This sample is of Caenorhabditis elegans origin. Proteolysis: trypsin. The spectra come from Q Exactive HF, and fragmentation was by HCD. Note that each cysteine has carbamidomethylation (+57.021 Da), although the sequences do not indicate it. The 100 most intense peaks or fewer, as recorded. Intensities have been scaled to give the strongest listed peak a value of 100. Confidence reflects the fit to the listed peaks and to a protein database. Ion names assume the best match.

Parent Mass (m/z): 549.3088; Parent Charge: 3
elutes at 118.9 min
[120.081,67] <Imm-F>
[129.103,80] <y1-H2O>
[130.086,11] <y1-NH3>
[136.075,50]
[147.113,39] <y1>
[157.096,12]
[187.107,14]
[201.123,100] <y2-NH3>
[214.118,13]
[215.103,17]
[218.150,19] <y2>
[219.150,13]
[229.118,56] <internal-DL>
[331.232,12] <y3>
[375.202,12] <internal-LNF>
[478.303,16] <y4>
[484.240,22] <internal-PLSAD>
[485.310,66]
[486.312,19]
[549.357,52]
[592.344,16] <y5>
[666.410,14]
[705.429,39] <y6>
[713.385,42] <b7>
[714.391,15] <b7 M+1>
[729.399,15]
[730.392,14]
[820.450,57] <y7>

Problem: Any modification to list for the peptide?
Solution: No.

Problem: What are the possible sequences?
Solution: KTPLSADLDLNFLAK
Certainty: confident, 99%

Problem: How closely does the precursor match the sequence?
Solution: The calculated m/z comes out at 549.3102, for an error of -2.5 ppm.

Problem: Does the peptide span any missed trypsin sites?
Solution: It contains 1, located after K1.